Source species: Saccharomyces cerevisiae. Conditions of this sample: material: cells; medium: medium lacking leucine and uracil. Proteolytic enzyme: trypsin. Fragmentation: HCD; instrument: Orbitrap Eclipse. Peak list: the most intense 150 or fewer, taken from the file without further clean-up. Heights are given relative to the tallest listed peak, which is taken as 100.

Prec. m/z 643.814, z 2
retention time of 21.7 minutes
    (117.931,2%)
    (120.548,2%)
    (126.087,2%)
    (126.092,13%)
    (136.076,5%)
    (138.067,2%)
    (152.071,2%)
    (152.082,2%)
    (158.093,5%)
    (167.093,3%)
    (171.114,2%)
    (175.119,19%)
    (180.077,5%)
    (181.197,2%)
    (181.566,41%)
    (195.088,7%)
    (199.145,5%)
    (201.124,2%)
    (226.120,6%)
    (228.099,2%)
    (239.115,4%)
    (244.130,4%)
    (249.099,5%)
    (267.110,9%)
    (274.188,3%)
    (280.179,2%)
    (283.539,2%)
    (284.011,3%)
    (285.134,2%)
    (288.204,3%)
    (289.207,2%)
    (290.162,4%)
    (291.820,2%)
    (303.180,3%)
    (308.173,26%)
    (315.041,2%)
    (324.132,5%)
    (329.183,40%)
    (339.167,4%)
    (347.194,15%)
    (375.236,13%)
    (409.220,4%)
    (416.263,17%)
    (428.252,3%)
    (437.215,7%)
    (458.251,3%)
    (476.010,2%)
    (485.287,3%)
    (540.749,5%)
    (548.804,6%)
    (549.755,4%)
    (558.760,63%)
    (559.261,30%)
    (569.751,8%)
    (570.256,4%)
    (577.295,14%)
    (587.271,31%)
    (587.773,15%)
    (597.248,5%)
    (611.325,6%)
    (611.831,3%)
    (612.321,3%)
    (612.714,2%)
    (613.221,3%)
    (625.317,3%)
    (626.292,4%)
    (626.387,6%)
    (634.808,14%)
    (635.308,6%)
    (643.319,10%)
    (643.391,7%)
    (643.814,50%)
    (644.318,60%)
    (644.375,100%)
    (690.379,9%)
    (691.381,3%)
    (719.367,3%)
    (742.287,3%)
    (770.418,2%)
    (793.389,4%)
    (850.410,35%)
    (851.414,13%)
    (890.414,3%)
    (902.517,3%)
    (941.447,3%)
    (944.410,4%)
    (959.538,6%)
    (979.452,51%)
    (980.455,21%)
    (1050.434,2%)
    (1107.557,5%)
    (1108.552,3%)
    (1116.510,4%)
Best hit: LGHEC[Carbamidomethyl]LSDTVR, 0.99
PTMs: carbamidomethylation on C5; Elemental formula: C52H87N17O19S; Share of listed intensity explained: 57%; Bond coverage: 9 of 10; Protein match: Nucleoporin NUP120 (NUP120, P35729); Protein positions: 891-901; Protein's organism: Saccharomyces cerevisiae; Neutral mass: 1285.613 Da; Order taken from the database: S7-D8
Marked peaks: y_1-17 = 158.093, internal-GH-28 = 167.093, b_2 = 171.114, y_1 = 175.119, internal-GH = 195.088, internal-LS = 201.124, internal-HE-28 = 239.115, internal-HE-18 = 249.099, internal-HE = 267.110, y_2 = 274.188, a_3 = 280.179, b_3-18 = 290.162, b_3 = 308.173, internal-GHE = 324.132, y_3 = 375.236, a_4 = 409.220, b_4 = 437.215, y_9-18^2 = 549.755, y_9^2 = 558.760, y_9^2 13C = 559.261, y_5 = 577.295, y_10^2 = 587.271, y_10^2 13C = 587.773, b_5 = 597.248, p-18^2 = 634.808, p-18^2 13C = 635.308, p^2 = 643.814, p^2 13C = 644.318, y_6 = 690.379, y_6 13C = 691.381, y_7 = 850.410, y_7 13C = 851.414, y_8 = 979.452, y_8 13C = 980.455, y_9 = 1116.510